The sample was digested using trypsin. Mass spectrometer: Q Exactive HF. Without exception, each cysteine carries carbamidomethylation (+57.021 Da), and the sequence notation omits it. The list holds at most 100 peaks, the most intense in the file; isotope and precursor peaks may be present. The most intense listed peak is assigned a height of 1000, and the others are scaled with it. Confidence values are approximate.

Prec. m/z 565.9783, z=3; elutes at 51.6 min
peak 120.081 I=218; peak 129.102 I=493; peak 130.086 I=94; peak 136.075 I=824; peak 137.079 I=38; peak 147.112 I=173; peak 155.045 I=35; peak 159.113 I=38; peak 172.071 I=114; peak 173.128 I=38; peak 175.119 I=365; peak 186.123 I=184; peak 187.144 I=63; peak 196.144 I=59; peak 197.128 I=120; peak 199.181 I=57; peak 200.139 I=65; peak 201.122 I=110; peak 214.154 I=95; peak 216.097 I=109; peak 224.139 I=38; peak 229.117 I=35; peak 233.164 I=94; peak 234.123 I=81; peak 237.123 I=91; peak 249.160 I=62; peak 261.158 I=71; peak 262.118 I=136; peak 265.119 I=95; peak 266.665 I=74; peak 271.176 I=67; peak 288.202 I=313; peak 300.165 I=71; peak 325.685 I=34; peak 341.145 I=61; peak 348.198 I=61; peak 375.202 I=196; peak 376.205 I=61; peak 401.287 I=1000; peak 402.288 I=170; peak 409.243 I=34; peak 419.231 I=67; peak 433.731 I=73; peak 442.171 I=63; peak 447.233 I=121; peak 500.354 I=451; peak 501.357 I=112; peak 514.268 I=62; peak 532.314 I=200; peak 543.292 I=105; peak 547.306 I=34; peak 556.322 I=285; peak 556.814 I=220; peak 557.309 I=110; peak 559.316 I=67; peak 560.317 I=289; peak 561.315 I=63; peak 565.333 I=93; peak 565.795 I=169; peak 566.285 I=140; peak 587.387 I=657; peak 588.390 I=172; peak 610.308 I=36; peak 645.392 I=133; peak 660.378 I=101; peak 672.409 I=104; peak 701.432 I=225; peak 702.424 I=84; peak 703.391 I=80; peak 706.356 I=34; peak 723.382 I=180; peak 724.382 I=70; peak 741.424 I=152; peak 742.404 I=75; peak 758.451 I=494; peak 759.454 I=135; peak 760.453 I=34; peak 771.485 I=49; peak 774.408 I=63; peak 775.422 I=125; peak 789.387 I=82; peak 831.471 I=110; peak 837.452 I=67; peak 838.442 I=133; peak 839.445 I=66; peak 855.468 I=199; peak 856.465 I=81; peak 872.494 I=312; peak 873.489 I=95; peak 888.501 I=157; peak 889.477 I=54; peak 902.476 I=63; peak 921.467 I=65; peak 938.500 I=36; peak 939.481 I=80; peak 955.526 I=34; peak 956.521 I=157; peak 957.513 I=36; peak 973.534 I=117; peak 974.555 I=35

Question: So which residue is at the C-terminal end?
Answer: It is arginine (R).

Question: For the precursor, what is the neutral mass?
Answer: M = (m/z − 1.00728) × 3 = 1694.913 Da.

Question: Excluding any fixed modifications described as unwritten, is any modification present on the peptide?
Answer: No, nothing to report.

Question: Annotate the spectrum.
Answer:
175.119 y1 +R
288.202 y2 +I
401.287 y3 +I
500.354 y4 +V
587.387 y5 +S
701.432 y6 +N
758.451 y7 +G
872.494 y8 +N
973.534 y9 +T
186.123 b2 +GK
300.165 b3 +N
447.233 b4 +F
560.317 b5 +L
723.382 b6 +Y
271.176 y2-17
741.424 y7-17
855.468 y8-17
955.526 y9-18
956.521 y9-17
543.292 b5-17
706.356 b6-17
172.071 internal NG
216.097 internal TN
233.164 internal FL-28
234.123 internal NF-28
237.123 internal YT-28
261.158 internal FL
262.118 internal NF
265.119 internal YT
375.202 internal NFL
120.081 F immonium
136.075 Y immonium
137.079 Y immonium+i
376.205 internal NFL+i
402.288 y3+i
501.357 y4+i
588.390 y5+i
724.382 b6+i
759.454 y7+i
760.453 y7+2i
856.465 y8-17+i

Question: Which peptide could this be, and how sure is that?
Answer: GKNFLYTNGNSVIIR (prob. 0.99)

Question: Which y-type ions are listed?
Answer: y1, y2, y3, y4, y5, y6, y7, y8 and y9.

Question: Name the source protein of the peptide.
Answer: Actin-interacting protein 1 (A0A7M7PXV1), residues 29 to 43; number of other genes with the same peptide: 1.

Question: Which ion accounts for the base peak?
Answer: The ion observed at m/z 401.287 is y3. It represents the last 3 residues (IIR), charge 1+.